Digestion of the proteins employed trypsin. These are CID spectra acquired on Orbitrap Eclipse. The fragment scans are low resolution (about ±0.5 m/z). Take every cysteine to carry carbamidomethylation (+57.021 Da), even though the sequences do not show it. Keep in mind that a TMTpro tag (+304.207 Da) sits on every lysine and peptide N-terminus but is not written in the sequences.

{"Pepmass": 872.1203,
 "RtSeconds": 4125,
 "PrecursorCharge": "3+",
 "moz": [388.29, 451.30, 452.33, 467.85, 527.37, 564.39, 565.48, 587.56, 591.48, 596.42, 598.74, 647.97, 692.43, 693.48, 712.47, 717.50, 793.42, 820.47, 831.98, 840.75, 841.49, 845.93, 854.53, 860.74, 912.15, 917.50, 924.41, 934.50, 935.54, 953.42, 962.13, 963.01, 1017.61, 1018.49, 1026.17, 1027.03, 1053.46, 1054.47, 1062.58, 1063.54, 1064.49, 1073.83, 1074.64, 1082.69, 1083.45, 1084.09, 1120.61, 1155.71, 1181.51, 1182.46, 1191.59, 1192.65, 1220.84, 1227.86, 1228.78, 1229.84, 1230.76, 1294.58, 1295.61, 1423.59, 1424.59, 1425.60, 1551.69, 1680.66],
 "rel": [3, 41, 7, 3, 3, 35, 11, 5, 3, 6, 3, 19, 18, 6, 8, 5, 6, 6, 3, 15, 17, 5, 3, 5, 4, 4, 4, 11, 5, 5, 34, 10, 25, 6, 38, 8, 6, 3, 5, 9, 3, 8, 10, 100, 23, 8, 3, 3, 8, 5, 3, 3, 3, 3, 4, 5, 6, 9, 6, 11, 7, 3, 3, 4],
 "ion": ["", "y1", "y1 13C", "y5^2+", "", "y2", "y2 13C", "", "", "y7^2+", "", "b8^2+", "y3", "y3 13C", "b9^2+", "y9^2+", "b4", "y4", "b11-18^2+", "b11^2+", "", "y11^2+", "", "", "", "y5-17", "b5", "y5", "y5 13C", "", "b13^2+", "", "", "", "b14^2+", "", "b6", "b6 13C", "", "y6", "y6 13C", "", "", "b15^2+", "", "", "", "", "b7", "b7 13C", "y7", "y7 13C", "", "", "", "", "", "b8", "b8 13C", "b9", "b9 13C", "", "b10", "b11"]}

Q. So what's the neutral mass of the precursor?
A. The calculation (m/z − 1.00728) × 3 returns 2613.339 Da.

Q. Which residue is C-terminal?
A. Lysine [K].

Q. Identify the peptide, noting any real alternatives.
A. LCSQMEQLEQENQQLK 0.99

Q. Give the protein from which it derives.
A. GRIP1-associated protein 1 (GRIPAP1, Q4V328), residues 103 to 118.

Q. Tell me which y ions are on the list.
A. y1, y2, y3, y4, y5, y6, y7, y9 and y11.